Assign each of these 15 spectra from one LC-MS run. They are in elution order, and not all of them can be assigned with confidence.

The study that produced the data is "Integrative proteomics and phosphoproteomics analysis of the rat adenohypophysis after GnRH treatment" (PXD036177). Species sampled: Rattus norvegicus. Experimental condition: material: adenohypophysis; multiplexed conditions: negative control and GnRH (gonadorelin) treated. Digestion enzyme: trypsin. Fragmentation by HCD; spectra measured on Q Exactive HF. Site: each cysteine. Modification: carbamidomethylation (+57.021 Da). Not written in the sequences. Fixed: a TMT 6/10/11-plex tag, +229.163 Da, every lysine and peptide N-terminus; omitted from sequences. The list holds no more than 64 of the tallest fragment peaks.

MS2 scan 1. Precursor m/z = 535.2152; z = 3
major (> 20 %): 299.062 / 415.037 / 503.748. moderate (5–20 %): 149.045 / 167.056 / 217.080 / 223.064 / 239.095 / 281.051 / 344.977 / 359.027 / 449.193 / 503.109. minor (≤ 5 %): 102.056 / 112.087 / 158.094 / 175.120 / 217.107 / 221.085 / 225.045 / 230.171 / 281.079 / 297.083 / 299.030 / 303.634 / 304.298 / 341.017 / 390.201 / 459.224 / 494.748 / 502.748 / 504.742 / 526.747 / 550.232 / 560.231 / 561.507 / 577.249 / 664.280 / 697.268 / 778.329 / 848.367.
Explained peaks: 175.120 (y1 +R), 449.193 (y4 +GCG), 577.249 (y5 +Q), 664.280 (y6 +S), 778.329 (y7 +N), 390.201 (b1 +C), 550.232 (b2 +C), 697.268 (b3 +M(+15.99)), 158.094 (y1-NH3), 560.231 (y5-NH3), 102.056 (immonium E), 112.087 (immonium R-NH3), 230.171 (cleaved tag)
Peptide call: CCM(+15.99)ENSQGCGR, probability 90%
PTMs: oxidation on M3
Explained intensity: 9%
Protein match: Tetraspanin-9 (Tspan9, A6ILZ1)
Position in protein: 260-270
Neutral mass: 1602.624 Da

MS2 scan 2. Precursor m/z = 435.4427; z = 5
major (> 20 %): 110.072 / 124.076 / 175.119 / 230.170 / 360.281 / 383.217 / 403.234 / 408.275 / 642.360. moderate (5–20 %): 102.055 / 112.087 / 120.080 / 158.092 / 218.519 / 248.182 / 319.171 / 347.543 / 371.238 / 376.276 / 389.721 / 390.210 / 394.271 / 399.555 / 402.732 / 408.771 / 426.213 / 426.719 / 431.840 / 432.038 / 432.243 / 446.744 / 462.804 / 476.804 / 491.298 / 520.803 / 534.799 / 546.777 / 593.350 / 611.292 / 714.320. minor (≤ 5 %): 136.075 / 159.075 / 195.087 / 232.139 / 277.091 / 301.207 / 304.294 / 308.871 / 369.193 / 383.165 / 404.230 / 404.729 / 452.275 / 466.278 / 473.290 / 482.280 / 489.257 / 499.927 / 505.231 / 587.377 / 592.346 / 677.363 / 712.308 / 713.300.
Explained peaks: 175.119 (y1 +R), 232.139 (y2 +G), 319.171 (y3 +S), 390.210 (y4 +A), 505.231 (y5 +D), 489.257 (y7++ +KD), 546.777 (y8++ +D), 611.292 (y9++ +E), 408.275 (b3++ +VKE), 476.804 (b4++ +H), 399.555 (b6+++ +ED), 158.092 (y1-NH3), 431.840 (precursor-H2O^5), 432.038 (precursor-NH3^5), 102.055 (immonium E), 110.072 (immonium H), 112.087 (immonium R-NH3), 230.170 (cleaved tag)
Peptide call: VKEHEDKDDASGR, probability 99%
PTMs: only the fixed ones
Explained intensity: 27%
Neutral mass: 2172.177 Da

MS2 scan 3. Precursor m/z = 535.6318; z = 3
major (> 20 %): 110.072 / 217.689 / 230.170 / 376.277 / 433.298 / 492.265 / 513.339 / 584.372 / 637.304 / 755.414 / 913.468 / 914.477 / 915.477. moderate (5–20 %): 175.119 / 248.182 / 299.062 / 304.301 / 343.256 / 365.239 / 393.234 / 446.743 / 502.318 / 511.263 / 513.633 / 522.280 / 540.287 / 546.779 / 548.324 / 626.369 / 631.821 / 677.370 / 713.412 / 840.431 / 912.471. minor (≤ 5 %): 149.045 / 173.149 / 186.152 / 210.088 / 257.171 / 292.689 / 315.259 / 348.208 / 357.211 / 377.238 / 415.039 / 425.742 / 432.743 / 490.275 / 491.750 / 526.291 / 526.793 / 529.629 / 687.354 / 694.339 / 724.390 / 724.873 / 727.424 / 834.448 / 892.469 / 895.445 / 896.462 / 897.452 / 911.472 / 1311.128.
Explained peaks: 376.277 (y1 +K), 513.339 (y2 +H), 257.171 (y2++), 584.372 (y3 +A), 292.689 (y3++), 713.412 (y4 +E), 357.211 (y4++), 425.742 (y5++ +H), 631.821 (y9++), 343.256 (b1 +I), 626.369 (b4 +PGE), 755.414 (b5 +E), 892.469 (b6 +H), 446.743 (b6++), 511.263 (b7++ +E), 546.779 (b8++ +A), 348.208 (y4-H2O++), 315.259 (a1), 727.424 (a5), 529.629 (precursor-H2O+++), 110.072 (immonium H), 230.170 (cleaved tag)
Peptide call: IPGEEHEAHK, probability 99%
PTMs: only the fixed ones
Explained intensity: 34%
Protein match: Transcriptional regulator ATRX (Atrx, A0A8I6GFB1)
Position in protein: 473-482
Neutral mass: 1603.874 Da

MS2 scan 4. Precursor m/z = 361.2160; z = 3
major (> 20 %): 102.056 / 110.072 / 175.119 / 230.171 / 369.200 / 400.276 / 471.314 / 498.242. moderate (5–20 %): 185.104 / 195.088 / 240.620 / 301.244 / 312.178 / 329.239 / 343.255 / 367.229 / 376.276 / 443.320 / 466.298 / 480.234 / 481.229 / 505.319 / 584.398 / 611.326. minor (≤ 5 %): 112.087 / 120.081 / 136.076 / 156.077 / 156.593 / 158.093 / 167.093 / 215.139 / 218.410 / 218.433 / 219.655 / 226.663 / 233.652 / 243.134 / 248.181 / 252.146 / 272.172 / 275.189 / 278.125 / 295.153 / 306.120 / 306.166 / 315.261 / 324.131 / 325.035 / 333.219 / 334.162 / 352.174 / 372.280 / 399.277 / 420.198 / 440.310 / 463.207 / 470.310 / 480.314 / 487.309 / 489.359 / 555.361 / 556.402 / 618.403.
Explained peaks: 175.119 (y1 +R), 312.178 (y2 +H), 156.593 (y2++), 369.200 (y3 +G), 185.104 (y3++), 498.242 (y4 +E), 611.326 (y5 +L), 306.166 (y5++), 329.239 (b1 +V), 400.276 (b2 +A), 471.314 (b3 +A), 584.398 (b4 +L), 158.093 (y1-NH3), 295.153 (y2-NH3), 352.174 (y3-NH3), 480.234 (y4-H2O), 240.620 (y4-H2O++), 301.244 (a1), 372.280 (a2), 443.320 (a3), 556.402 (a4), 167.093 (int(GH-CO)), 195.088 (int(GH)), 215.139 (int(LE-CO)), 243.134 (int(LE)), 306.120 (int(EGH-H2O)), 324.131 (int(EGH)), 102.056 (immonium E), 110.072 (immonium H), 112.087 (immonium R-NH3), 230.171 (cleaved tag)
Peptide call: VAALEGHR, probability 99%
PTMs: only the fixed ones
Explained intensity: 79%
Protein match: Ankyrin repeat domain containing 50 (Ankrd50, F1LWB9)
Position in protein: 919-926
Neutral mass: 1080.626 Da

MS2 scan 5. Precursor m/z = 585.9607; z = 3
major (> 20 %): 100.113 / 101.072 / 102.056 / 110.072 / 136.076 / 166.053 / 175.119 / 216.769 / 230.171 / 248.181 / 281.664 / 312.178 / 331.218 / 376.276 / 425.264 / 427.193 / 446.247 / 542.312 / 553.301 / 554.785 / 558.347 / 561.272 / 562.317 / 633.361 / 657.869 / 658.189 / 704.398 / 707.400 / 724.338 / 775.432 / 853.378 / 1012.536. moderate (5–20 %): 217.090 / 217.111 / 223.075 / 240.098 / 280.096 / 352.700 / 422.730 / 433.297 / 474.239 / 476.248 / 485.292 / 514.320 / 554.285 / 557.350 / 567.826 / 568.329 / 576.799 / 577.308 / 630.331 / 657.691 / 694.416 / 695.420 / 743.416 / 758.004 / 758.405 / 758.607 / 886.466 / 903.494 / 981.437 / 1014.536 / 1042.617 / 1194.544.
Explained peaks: 175.119 (y1 +R), 312.178 (y2 +H), 425.264 (y3 +I), 562.317 (y4 +H), 281.664 (y4++), 633.361 (y5 +A), 704.398 (y6 +A), 352.700 (y6++), 775.432 (y7 +A), 903.494 (y8 +Q), 446.247 (b2 +SE), 561.272 (b3 +D), 724.338 (b4 +Y), 853.378 (b5 +E), 981.437 (b6 +Q), 1194.544 (b9 +AAA), 758.405 (y7-NH3), 886.466 (y8-NH3), 1014.536 (y9-H2O), 101.072 (immonium Q), 102.056 (immonium E), 110.072 (immonium H), 136.076 (immonium Y), 230.171 (cleaved tag)
Peptide call: SEDYEQAAAHIHR, probability 99%
PTMs: only the fixed ones
Explained intensity: 54%
Protein match: Conserved oligomeric Golgi complex subunit 4 (Cog4, A6IZ72)
Position in protein: 148-160
Neutral mass: 1754.860 Da

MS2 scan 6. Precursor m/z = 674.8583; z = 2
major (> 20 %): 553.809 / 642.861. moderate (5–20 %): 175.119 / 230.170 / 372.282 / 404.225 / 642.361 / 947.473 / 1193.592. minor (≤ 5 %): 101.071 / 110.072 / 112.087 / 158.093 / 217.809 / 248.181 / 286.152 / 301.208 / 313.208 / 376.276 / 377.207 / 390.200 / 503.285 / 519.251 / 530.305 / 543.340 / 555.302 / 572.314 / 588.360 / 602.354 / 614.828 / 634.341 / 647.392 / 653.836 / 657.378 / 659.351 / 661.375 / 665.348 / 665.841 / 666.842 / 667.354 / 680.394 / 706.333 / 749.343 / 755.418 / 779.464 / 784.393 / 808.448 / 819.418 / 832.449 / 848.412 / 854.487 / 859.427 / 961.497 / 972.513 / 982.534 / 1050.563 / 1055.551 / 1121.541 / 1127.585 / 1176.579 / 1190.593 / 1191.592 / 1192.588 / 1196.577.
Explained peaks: 175.119 (y1 +R), 530.305 (y4 +VQQ), 659.351 (y5 +E), 859.427 (y7 +AE), 972.513 (y8 +I), 377.207 (b1 +M(+15.99)), 819.418 (b5), 158.093 (y1-NH3), 286.152 (y2-NH3), 755.418 (b5-CH4SO), 854.487 (b6-CH4SO), 642.861 (precursor-CH4SO++), 101.071 (immonium Q), 112.087 (immonium R-NH3), 230.170 (cleaved tag)
Peptide call: M(+15.99)IAEEVQQR, probability 90%
PTMs: oxidation on M1
Explained intensity: 50%
Protein match: L-2-hydroxyglutarate dehydrogenase, mitochondrial (L2hgdh, D3ZVS2)
Position in protein: 460-468
Neutral mass: 1347.702 Da
Apparently also in the isolation window: CLVTEDTQR (2+, m/z 675.85): 404.225 (y3), 503.285 (b2), 519.251 (y4), 602.354 (b3), 749.343 (y6), 832.449 (b5), 848.412 (y7), 947.473 (b6), 961.497 (y8), 1176.579 (b8)

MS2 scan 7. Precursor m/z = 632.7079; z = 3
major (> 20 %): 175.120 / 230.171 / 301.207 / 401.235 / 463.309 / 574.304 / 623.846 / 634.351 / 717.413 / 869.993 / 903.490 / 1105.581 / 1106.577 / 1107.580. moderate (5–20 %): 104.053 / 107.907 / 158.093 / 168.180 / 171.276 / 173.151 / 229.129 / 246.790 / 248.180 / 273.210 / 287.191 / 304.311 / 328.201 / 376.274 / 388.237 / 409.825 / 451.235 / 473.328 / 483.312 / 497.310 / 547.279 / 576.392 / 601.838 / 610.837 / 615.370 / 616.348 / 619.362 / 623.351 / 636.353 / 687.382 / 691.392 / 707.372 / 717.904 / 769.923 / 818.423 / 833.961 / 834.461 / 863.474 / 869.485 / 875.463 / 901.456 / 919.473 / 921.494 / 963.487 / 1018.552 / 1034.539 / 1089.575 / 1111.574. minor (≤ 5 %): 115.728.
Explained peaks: 376.274 (y1 +K), 463.309 (y2 +S), 707.372 (y4 +ED), 903.490 (y6 +PV), 287.191 (b1 +G), 388.237 (b2 +T), 636.353 (b4 +FT), 497.310 (b5++ +K), 717.413 (b9++), 230.171 (cleaved tag)
Peptide call: GTFTKPVEDSK, probability 90%
PTMs: only the fixed ones
Explained intensity: 24%
Protein match: NADH:ubiquinone oxidoreductase subunit V3 (Ndufv3, G3V644)
Position in protein: 221-231
Neutral mass: 1895.102 Da

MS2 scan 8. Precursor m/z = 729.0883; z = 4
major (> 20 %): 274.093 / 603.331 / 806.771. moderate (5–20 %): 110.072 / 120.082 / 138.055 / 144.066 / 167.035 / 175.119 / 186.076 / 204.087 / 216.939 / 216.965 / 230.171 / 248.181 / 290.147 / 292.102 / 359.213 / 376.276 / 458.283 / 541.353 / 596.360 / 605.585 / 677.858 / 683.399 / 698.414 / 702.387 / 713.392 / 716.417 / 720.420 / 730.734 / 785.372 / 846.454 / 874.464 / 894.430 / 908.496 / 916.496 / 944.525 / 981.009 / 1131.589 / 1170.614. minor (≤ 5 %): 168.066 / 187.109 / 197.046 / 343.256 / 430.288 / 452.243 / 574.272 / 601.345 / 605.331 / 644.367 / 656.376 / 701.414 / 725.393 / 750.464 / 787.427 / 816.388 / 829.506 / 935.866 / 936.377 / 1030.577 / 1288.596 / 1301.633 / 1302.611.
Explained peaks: 175.119 (y1 +R), 290.147 (y2 +D), 935.866 (y16++), 603.331 (b4), 716.417 (b5 +I), 829.506 (b6 +I), 944.525 (b7 +D), 698.414 (b5-H2O), 110.072 (immonium H), 230.171 (cleaved tag)
Peptide call: TASNIIDVSAADSQGM(+15.99)EQHEYMDR, probability 55%; or TASNIIDVSAADSQGMEQHEYM(+15.99)DR, probability 35%
Neutral mass: 2912.324 Da

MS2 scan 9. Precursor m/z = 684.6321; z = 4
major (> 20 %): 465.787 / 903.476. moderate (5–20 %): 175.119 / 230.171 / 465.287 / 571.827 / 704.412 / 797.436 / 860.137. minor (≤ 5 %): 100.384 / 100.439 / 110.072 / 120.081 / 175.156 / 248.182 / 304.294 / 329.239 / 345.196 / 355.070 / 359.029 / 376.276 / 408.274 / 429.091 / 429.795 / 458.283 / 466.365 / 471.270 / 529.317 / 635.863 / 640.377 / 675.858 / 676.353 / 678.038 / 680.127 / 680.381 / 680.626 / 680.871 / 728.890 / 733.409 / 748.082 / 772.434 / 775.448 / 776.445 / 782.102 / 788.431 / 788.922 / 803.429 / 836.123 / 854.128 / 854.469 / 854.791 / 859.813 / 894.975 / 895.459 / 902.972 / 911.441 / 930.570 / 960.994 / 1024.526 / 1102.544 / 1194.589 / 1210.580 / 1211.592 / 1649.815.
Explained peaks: 175.119 (y1 +R), 704.412 (y6), 640.377 (y9++ +SMK), 733.409 (y11++ +GE), 797.436 (y12++ +Q), 903.476 (y14++ +PD), 960.994 (y15++ +D), 329.239 (b1 +V), 408.274 (b3++ +KE), 930.570 (b4 +D), 465.787 (b4++), 571.827 (b6++ +PD), 635.863 (b7++ +Q), 728.890 (b9++ +GE), 678.038 (b12+++ +SMK), 748.082 (b14+++ +PL), 854.469 (b17+++ +TFA), 788.431 (y12-H2O++), 788.922 (y12-NH3++), 680.127 (precursor-H2O++++), 680.381 (precursor-NH3++++), 120.081 (immonium F), 230.171 (cleaved tag), 680.626 (precursor-NH3++++ M+1), 680.871 (precursor-NH3++++ M+2)
Peptide call: VKEDPDQGESMKPLTFAR, probability 99%
PTMs: only the fixed ones
Explained intensity: 73%
Protein match: Glycosyltransferase 8 domain-containing protein 1 (Glt8d1, Q6AYF6)
Position in protein: 137-154
Neutral mass: 2734.499 Da

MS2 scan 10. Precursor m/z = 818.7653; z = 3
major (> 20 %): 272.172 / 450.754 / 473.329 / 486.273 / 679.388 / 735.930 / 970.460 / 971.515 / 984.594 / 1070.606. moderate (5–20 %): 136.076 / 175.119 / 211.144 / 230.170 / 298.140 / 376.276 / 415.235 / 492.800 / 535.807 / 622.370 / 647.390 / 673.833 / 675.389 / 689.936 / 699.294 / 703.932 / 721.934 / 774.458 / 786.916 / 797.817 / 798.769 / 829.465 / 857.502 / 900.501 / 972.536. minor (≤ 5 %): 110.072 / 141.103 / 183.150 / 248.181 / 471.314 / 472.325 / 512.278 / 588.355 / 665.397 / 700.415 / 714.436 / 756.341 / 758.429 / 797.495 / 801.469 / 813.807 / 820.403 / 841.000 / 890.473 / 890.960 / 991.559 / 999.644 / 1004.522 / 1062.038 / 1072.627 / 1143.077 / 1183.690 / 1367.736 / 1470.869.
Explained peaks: 175.119 (y1 +R), 272.172 (y2 +P), 970.460 (y9), 471.314 (b2 +IQ), 700.415 (b4 +TQ), 829.465 (b5 +E), 900.501 (b6 +A), 1070.606 (b8 +AV), 1183.690 (b9 +I), 1367.736 (b11-H2O), 801.469 (a5), 230.170 (cleaved tag)
Peptide call: IQTQEAAVIDSVPGAQETDPR, probability 90%
PTMs: only the fixed ones
Explained intensity: 28%
Protein match: POP1 homolog, ribonuclease P/MRP subunit (Pop1, D4AE75)
Position in protein: 748-768
Neutral mass: 2453.274 Da

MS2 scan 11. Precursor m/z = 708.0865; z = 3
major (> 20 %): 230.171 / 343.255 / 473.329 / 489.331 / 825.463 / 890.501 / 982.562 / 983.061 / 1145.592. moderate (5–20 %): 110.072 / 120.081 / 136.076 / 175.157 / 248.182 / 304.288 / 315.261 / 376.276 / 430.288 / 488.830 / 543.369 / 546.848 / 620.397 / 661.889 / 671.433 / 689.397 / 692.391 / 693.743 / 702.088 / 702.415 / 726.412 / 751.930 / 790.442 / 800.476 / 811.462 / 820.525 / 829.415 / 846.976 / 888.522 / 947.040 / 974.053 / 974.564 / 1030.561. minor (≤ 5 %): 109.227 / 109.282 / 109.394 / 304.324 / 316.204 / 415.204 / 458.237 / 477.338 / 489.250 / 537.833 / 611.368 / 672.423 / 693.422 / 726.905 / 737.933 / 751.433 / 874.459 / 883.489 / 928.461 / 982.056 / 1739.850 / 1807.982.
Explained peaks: 376.276 (y1 +K), 473.329 (y2 +P), 620.397 (y3 +F), 489.331 (y4++ +K), 546.848 (y5++ +D), 611.368 (y6++ +E), 661.889 (y7++ +T), 726.412 (y8++ +E), 790.442 (y9++ +Q), 846.976 (y10++ +L), 890.501 (y11++ +S), 343.255 (b1 +L), 430.288 (b2 +S), 543.369 (b3 +L), 671.433 (b4 +Q), 800.476 (b5 +E), 1030.561 (b7 +TE), 1145.592 (b8 +D), 751.930 (b9++ +K), 825.463 (b10++ +F), 315.261 (a1), 702.088 (precursor-H2O+++), 702.415 (precursor-NH3+++), 120.081 (immonium F), 230.171 (cleaved tag)
Peptide call: LSLQETEDKFPK, probability 99%
PTMs: only the fixed ones
Explained intensity: 61%
Protein match: Protein GPR108 (Gpr108, Q6P6V6)
Position in protein: 71-82
Neutral mass: 2121.238 Da

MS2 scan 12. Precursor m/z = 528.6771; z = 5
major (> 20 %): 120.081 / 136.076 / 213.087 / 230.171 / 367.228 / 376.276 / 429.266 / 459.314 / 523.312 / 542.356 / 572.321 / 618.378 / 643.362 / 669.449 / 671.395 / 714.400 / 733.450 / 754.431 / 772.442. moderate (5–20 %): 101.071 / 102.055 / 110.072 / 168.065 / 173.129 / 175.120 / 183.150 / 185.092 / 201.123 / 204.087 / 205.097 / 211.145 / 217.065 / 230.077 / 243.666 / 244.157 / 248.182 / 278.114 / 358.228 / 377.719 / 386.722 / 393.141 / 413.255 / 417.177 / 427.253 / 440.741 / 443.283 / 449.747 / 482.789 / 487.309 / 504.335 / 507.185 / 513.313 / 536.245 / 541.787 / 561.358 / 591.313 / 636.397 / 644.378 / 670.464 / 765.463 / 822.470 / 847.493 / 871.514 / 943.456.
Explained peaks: 376.276 (y1 +K), 504.335 (y2 +Q), 561.358 (y3 +G), 618.378 (y4 +G), 822.470 (y6 +GF), 591.313 (y9++ +PDF), 572.321 (b4), 643.362 (b5 +A), 714.400 (b6 +A), 487.309 (y2-NH3), 244.157 (y2-NH3++), 230.077 (int(GGD)), 417.177 (int(PDFG)), 101.071 (immonium Q), 120.081 (immonium F), 230.171 (cleaved tag)
Peptide call: IGGDAATTVNNNTPDFGFGGQK, probability 90%
PTMs: only the fixed ones
Explained intensity: 36%
Protein match: Far upstream element-binding protein 2 (Khsrp, Q99PF5)
Position in protein: 89-110
Neutral mass: 2638.349 Da

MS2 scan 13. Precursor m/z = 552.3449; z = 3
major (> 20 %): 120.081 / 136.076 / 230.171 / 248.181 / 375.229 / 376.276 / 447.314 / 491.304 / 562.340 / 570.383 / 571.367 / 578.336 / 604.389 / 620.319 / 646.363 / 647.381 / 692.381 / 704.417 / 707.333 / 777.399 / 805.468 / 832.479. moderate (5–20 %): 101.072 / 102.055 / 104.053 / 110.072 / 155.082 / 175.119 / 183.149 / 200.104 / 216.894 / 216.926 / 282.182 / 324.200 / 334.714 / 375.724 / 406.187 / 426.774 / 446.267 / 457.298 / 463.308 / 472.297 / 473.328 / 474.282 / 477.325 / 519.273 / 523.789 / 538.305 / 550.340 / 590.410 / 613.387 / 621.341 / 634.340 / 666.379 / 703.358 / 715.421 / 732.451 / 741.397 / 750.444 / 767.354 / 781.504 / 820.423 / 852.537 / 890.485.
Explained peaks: 376.276 (y1 +K), 491.304 (y2 +D), 604.389 (y3 +L), 732.451 (y4 +Q), 472.297 (b2 +EL), 571.367 (b3 +V), 781.504 (b5 +PI), 852.537 (b6 +A), 474.282 (y2-NH3), 715.421 (y4-NH3), 282.182 (int(PIA)), 101.072 (immonium Q), 102.055 (immonium E), 230.171 (cleaved tag)
Peptide call: ELVPIAAQLDK, probability 99%
PTMs: only the fixed ones
Explained intensity: 31%
Protein match: Short-chain specific acyl-CoA dehydrogenase, mitochondrial (Acads, P15651)
Position in protein: 52-62
Neutral mass: 1654.013 Da

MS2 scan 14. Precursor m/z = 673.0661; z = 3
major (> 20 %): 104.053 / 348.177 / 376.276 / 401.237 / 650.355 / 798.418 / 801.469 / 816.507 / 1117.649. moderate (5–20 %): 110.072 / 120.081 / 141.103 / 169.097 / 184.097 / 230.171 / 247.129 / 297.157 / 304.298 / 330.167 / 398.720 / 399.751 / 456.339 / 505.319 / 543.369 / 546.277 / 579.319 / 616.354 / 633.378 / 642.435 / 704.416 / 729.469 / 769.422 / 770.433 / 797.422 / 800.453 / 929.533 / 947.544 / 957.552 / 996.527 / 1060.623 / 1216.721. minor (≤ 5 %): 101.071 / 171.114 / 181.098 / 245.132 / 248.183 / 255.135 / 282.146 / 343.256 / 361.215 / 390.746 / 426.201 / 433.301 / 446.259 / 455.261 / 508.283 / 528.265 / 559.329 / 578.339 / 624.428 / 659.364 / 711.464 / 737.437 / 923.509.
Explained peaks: 376.276 (y1 +K), 505.319 (y2 +E), 633.378 (y3 +Q), 704.416 (y4 +A), 801.469 (y5 +P), 401.237 (y5++), 957.552 (y7 +GV), 343.256 (b1 +I), 456.339 (b2 +I), 543.369 (b3 +S), 642.435 (b4 +V), 729.469 (b5 +S), 816.507 (b6 +S), 947.544 (b7 +M), 1060.623 (b8 +L), 1117.649 (b9 +G), 1216.721 (b10 +V), 616.354 (y3-NH3), 624.428 (b4-H2O), 711.464 (b5-H2O), 929.533 (b7-H2O), 141.103 (int(PA-CO)), 169.097 (int(PA)), 171.114 (int(LG)), 245.132 (int(ML)), 297.157 (int(PAQ)), 426.201 (int(PAQE)), 101.071 (immonium Q), 104.053 (immonium M), 230.171 (cleaved tag)
Peptide call: IISVSSMLGVPAQEK, probability 99%
PTMs: only the fixed ones
Explained intensity: 60%
Protein match: Thiamine-triphosphatase (Thtpa, Q8CGV7)
Position in protein: 175-189
Neutral mass: 2016.176 Da

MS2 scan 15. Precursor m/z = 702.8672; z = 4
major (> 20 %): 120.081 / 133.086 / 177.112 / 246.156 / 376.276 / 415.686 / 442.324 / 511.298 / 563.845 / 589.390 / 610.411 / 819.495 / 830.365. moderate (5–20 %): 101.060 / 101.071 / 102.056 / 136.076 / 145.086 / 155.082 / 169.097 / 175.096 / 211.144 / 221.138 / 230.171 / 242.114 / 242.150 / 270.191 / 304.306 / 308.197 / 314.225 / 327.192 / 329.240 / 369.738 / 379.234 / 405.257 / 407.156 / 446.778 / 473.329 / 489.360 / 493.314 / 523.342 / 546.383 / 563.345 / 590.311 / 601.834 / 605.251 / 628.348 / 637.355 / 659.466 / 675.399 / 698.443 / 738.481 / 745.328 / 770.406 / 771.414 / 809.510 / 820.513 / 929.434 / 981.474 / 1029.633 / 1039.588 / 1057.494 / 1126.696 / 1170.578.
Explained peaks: 246.156 (y2 +AR), 605.251 (y5 +DED), 830.365 (y7 +PQ), 415.686 (y7++), 929.434 (y8 +V), 1057.494 (y9 +Q), 1170.578 (y10 +I), 329.240 (b1 +V), 442.324 (b2 +L), 610.411 (b4 +PA), 809.510 (b6 +QA), 101.071 (immonium Q), 102.056 (immonium E), 120.081 (immonium F), 136.076 (immonium Y), 230.171 (cleaved tag)
Peptide call: VLPAQATEYAFAFIQVPQDEDAR, probability 99%
PTMs: only the fixed ones
Explained intensity: 30%
Protein match: Staphylococcal nuclease domain-containing protein 1 (Snd1, Q66X93)
Position in protein: 787-809
Neutral mass: 2807.440 Da